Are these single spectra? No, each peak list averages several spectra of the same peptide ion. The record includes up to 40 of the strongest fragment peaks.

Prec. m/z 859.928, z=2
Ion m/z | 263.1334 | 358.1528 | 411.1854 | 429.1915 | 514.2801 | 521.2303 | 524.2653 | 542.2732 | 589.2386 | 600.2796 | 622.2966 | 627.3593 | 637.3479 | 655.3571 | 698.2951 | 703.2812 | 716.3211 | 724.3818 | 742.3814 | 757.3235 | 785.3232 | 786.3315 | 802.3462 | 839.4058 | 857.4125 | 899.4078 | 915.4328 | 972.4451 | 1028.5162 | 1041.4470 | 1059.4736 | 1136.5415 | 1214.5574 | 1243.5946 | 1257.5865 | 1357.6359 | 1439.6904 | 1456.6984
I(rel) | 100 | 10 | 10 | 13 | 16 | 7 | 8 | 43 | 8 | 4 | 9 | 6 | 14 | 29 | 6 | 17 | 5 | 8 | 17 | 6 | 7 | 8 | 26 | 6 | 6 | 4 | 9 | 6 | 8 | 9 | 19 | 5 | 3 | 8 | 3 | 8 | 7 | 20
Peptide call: ELDALLSDDSLANVPF [very strong]
PTMs: none
Calculated monoisotopic mass: 1717.8410 Da
Labelled peaks:
263.1334: y2+
358.1528: b3+
411.1854: b4-H2O+
429.1915: b4+
514.2801: a5+
524.2653: b5-H2O+
542.2732: b5+
627.3593: a6+
637.3479: b6-H2O+
655.3571: b6+
724.3818: b7-H2O+
742.3814: b7+
839.4058: b8-H2O+
857.4125: b8+
972.4451: b9+
1041.4470: b10-H2O+
1059.4736: b10+
1243.5946: b12+
1357.6359: b13+
1439.6904: b14-NH3+
1456.6984: b14+

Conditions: Sample origin: Zea mays. Fragmentation type: CID.